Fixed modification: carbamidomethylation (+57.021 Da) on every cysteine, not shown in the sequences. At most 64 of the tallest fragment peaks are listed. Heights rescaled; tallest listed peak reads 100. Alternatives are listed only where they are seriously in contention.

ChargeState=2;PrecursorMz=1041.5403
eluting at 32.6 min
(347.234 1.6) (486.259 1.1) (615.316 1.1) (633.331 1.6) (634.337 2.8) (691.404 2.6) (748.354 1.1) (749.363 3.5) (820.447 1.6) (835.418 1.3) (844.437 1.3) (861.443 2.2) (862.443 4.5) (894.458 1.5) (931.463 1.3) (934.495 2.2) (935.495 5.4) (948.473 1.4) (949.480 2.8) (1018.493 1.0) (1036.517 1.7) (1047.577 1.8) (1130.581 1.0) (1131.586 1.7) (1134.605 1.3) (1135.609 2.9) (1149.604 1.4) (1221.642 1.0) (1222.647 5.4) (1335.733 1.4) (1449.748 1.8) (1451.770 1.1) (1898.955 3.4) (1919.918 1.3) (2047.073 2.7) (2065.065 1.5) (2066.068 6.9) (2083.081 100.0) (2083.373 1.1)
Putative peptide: LATAEFDLSSINEGSTVTVK
Chance of being right: 0.90
Chemical formula: C90H148N22O34; Theoretical neutral mass: 2081.0528 Da; Precursor mass error: +6.3 ppm; Neutral mass: 2081.066 Da; Specificity: one end was not made by the enzyme; Residues the ladder does not order: L1-A2, T3-E5, G14-V17, T18-K20
What each peak is: y18^2+ 949.48 | y7 691.40 | y9 934.50 | b8 861.44 | y10 1047.58 | y14 1449.75 | y3 347.23 | b6 633.33 | y8 820.45 | b9 948.47 | y11 1134.61 | b7 748.35 | b6-H2O 615.32 | b5 486.26 | y12 1221.64 | b11-H2O 1130.58

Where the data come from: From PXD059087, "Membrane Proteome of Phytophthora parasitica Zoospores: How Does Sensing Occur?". Organism(s): Phytophthora nicotianae. Digestion was done with trypsin. The experiment used timsTOF Pro as its mass spectrometer.